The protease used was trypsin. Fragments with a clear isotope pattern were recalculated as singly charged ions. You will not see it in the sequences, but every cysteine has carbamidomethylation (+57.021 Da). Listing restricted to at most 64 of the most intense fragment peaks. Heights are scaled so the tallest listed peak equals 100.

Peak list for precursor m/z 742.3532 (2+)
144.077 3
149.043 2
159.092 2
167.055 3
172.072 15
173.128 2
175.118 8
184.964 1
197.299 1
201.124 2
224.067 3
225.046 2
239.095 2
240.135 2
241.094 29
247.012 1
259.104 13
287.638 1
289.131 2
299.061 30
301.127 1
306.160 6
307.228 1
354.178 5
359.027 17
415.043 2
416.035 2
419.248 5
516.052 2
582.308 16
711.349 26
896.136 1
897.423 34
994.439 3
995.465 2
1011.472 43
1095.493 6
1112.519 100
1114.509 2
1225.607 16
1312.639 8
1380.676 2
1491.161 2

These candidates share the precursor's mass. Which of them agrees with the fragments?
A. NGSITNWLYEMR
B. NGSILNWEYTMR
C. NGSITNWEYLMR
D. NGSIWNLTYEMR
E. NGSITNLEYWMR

Answer: C

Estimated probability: 99%
Fragment assignments: 1112.52 y8+; 1011.47 y7+; 897.42 y6+; 241.09 b3-H2O+; 711.35 y5+; 582.31 y4+; 1225.61 y9+; 172.07 b2+; 259.10 b3+; 1312.64 y10+; 175.12 y1+; 1095.49 y8-NH3+; 306.16 y2+; 419.25 y3+; 354.18 b4-H2O+; 994.44 y7-NH3+; 144.08 a2+; 173.13 internal SI-CO; 289.13 y2-NH3+; 159.09 immonium W; 201.12 internal SI; 301.13 internal NW